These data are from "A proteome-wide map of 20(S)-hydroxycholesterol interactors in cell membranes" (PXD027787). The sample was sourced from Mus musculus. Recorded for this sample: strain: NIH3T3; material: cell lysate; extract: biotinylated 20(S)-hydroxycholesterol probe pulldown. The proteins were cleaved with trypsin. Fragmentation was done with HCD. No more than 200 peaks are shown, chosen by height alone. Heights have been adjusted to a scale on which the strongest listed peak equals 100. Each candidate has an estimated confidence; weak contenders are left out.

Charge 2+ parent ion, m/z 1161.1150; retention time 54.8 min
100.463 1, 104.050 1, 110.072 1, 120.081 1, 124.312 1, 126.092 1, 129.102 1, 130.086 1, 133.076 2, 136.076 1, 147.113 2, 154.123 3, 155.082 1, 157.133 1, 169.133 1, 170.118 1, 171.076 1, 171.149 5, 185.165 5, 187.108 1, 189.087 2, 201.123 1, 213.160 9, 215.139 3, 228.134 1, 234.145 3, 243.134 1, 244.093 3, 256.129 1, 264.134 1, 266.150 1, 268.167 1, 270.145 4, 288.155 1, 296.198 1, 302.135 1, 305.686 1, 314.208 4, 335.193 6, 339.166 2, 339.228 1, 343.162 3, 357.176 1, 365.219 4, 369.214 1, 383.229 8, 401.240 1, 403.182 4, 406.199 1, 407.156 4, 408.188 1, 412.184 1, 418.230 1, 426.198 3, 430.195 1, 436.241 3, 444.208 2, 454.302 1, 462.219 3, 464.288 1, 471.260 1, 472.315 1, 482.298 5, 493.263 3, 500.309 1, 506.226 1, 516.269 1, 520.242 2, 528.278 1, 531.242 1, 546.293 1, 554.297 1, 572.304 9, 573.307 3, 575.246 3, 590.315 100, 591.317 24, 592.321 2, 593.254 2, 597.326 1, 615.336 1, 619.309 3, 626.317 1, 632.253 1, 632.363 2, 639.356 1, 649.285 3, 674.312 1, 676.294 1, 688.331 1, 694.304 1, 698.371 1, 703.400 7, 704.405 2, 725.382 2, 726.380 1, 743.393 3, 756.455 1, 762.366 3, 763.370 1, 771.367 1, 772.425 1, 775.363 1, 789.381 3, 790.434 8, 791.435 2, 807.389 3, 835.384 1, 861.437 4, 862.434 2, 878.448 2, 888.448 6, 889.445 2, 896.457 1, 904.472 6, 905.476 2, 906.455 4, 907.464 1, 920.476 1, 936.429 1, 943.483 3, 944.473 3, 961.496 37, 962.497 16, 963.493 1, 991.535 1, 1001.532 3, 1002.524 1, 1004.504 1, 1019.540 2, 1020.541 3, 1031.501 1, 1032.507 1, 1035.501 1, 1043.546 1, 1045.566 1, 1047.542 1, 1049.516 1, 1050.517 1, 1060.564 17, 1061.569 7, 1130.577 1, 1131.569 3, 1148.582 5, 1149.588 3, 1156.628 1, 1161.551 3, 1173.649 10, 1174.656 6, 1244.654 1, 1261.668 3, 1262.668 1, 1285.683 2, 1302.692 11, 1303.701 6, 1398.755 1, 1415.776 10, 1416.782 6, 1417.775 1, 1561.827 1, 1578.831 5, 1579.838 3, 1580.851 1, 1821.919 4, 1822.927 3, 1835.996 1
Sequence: VLTSVDQYLELVGNSLPGTTSK
Conf.: confident
Mods: none | Theoretical neutral mass: 2320.2162 Da | Precursor mass error: -0.3 ppm | Matched intensity: 81% | Backbone bonds with an ion: 20 of 21 | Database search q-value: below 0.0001 | Order not shown by the fragments: V1-L2
Peak labels:
y1-H2O 129.102
y1-NH3 130.086
Imm-Y 136.076
y1 147.113
internal PG 155.082
internal TS-H2O 171.076
a2 185.165
internal SV 187.108
internal TS 189.087
internal SL 201.123
b2 213.160
internal LT 215.139
y2 234.145
internal LE 243.134
internal DQ 244.093
internal PGT 256.129
internal LPG 268.167
internal TSV-H2O 270.145
internal TSV 288.155
b3-H2O 296.198
internal SVD 302.135
b3 314.208
y3 335.193
internal VDQ 343.162
internal PGTT 357.176
internal LPGT 369.214
b4-H2O 383.229
b4 401.240
internal TSVD 403.182
internal YLE 406.199
internal DQY 407.156
y4-H2O 418.230
internal SVDQ 430.195
y4 436.241
internal PGTTS 444.208
a5 472.315
b5-H2O 482.298
y5 493.263
b5 500.309
internal VDQY 506.226
internal DQYL 520.242
y6-H2O 572.304
y6-H2O M+1 573.307
y6 590.315
y6 M+1 591.317
y6 M+2 592.321
b6-H2O 597.326
b6 615.336
y7 703.400
y7 M+1 704.405
b7-H2O 725.382
b7-H2O M+1 726.380
b7 743.393
y8-H2O 772.425
y8 790.434
y8 M+1 791.435
b8-H2O 888.448
b8-H2O M+1 889.445
y9 904.472
y9 M+1 905.476
b8 906.455
b8 M+1 907.464
y10-H2O 943.483
y10-NH3 944.473
y10 961.496
y10 M+1 962.497
y10 M+2 963.493
b9-H2O 1001.532
b9 1019.540
b9 M+1 1020.541
y11-NH3 1043.546
y11 1060.564
y11 M+1 1061.569
b10-H2O 1130.577
b10 1148.582
b10 M+1 1149.588
y12-NH3 1156.628
y12 1173.649
y12 M+1 1174.656
b11 1261.668
b11 M+1 1262.668
y13 1302.692
y13 M+1 1303.701
y14-NH3 1398.755
y14 1415.776
y14 M+1 1416.782
y14 M+2 1417.775
y15 1578.831
y15 M+1 1579.838
y15 M+2 1580.851
y17 1821.919
y17 M+1 1822.927